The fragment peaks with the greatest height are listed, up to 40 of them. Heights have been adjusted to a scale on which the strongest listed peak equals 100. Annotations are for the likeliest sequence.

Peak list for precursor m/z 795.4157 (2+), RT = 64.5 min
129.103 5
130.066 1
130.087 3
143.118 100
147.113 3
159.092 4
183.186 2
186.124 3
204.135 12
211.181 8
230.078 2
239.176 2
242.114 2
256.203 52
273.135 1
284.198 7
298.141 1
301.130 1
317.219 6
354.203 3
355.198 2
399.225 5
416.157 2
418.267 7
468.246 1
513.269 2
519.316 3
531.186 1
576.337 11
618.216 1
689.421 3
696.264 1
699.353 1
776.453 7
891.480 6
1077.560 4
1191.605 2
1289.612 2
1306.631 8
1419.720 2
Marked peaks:
m/z 143.118: a1
m/z 256.203: a2
m/z 204.135: y2
m/z 576.337: y6
m/z 1306.631: y12
m/z 418.267: y4
m/z 284.198: b2
m/z 776.453: y8
m/z 891.480: y9
m/z 317.219: y3
m/z 399.225: b3
m/z 129.103: y1-H2O
m/z 159.092: Imm-W
m/z 1077.560: y10
m/z 689.421: y7
m/z 519.316: y5
m/z 147.113: y1
m/z 186.124: y2-H2O
m/z 130.087: y1-NH3
m/z 1191.605: y11
m/z 1419.720: y13
m/z 513.269: b4
m/z 416.157: DNW internal
m/z 1289.612: y12-NH3
m/z 230.078: DN internal
m/z 699.353: b5
m/z 531.186: DNWD internal
m/z 301.130: NW internal
m/z 273.135: NW-CO internal
Hits:
  (+57.02)-LLDNWDSLGTTLGK (very likely)
Modified residues: carbamidomethylation on the N-terminus
Calculated mass: 1588.8097 Da
Source protein: Apolipoprotein A-I (APOA1, A0A9L0RR06)
Residues: 69-82
Measured neutral mass: 1588.817 Da
Stretches of unproven order: none

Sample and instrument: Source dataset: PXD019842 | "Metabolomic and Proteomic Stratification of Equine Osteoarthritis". The sample was obtained from Equus caballus. Recorded for this sample: material: synovial fluid; extract: ProteoMiner depleted. The proteins were cleaved with trypsin. Mass spectrometer used: Q Exactive.